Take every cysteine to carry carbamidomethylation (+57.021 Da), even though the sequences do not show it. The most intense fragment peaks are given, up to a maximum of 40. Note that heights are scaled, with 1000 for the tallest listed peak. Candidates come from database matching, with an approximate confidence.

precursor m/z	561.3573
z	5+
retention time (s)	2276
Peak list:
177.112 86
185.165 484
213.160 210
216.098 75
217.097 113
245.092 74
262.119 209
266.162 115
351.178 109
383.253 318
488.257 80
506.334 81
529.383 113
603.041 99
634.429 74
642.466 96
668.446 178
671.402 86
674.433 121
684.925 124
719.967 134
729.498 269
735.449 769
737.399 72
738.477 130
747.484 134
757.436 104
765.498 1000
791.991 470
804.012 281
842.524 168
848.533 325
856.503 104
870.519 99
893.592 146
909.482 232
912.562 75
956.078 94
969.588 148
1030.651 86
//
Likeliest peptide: VLVNHPPLVVKPAPVVLHKPPAIVLR (prob. 90%)
Monoisotopic mass: 2801.7524 Da
Precursor error: -0.8 ppm
Explained intensity: 52%
Order not shown by the fragments: V1-L2, V3-H5, V10-K11, P12-A13, P14-L17, P21-R26
Ions assigned: 185.17: a2, 213.16: b2, 266.16: internal HK, 351.18: internal VNH, 383.25: y7++, 506.33: internal PPLVV, 634.43: internal PPLVVK, 668.45: y6, 674.43: internal PVVLHK, 719.97: y13++, 747.48: y21+++, 757.44: b7, 765.50: y7, 804.01: y15++, 842.52: a8, 870.52: b8, 893.59: y8, 969.59: b9, 1030.65: y9

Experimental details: This one is from Drosophila melanogaster. The sample: material: ovary; genotype: transgenic Zucchini-TurboID; treatment: bait: Zucchini-TurboID; extract: streptavidin-enriched biotinylated peptides. Protease: trypsin. Instrument: Orbitrap Eclipse; fragmentation: HCD.